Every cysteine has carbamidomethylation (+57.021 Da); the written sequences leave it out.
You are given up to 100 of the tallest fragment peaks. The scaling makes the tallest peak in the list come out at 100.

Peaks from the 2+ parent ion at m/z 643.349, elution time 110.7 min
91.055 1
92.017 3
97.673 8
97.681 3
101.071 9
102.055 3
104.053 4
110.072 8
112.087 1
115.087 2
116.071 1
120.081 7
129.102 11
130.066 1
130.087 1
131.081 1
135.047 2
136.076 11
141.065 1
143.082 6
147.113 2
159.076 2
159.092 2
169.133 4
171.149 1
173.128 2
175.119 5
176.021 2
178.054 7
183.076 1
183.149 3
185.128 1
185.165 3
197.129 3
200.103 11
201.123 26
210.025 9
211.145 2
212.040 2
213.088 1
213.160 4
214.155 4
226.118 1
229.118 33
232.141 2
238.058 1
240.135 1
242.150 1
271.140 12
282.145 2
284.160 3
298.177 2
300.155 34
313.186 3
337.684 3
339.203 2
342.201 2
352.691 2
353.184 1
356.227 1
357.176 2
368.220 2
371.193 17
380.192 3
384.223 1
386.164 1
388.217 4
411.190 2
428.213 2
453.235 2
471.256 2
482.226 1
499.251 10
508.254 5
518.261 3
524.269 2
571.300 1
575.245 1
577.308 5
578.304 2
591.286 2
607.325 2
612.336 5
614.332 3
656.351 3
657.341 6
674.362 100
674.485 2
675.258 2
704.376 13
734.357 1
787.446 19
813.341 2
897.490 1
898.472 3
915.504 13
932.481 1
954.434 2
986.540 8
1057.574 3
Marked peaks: 101.071 Imm-Q; 112.087 Imm-R-NH3; 115.087 internal AA-CO; 120.081 Imm-F; 143.082 internal AA; 175.119 y1; 183.149 internal IP-CO; 185.128 internal LA; 200.103 internal AQ; 201.123 a2; 211.145 internal IP; 214.155 internal QI-CO; 229.118 b2; 232.141 y2; 242.150 internal QI; 271.140 internal AAQ; 282.145 b3-H2O; 300.155 b3; 313.186 internal AQI; 337.684 y6 2+; 339.203 internal QIP; 353.184 b4-H2O; 371.193 b4; 384.223 internal LAAQ; 471.256 a5; 482.226 b5-NH3; 499.251 b5; 577.308 y5; 612.336 b6; 656.351 y6-H2O; 657.341 y6-NH3; 674.362 y6; 787.446 y7; 897.490 y8-H2O; 898.472 y8-NH3; 915.504 y8; 986.540 y9; 1057.574 y10
Putative peptide: DLAAQIPPTFGR
Assignment confidence: 99%
Theoretical neutral mass: 1284.6826 Da
Bond coverage: 8 of 11
Source protein: Ribosomal protein L30 ferredoxin-like fold domain-containing protein (LtaPh_0408300, A0A640K8G1)
Taxon: Leishmania tarentolae
Measured neutral mass: 1284.683 Da
Residues whose order the peaks leave open: D1-L2, P8-F10

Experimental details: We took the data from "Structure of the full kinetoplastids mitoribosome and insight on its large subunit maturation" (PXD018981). The study's record names Leishmania tarentolae and Trypanosoma cruzi cruzi. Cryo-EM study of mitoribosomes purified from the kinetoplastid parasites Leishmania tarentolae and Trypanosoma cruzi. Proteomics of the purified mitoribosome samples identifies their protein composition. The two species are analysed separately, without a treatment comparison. The enzyme used for digestion was trypsin. The spectra come from Q Exactive, and fragmentation was by HCD.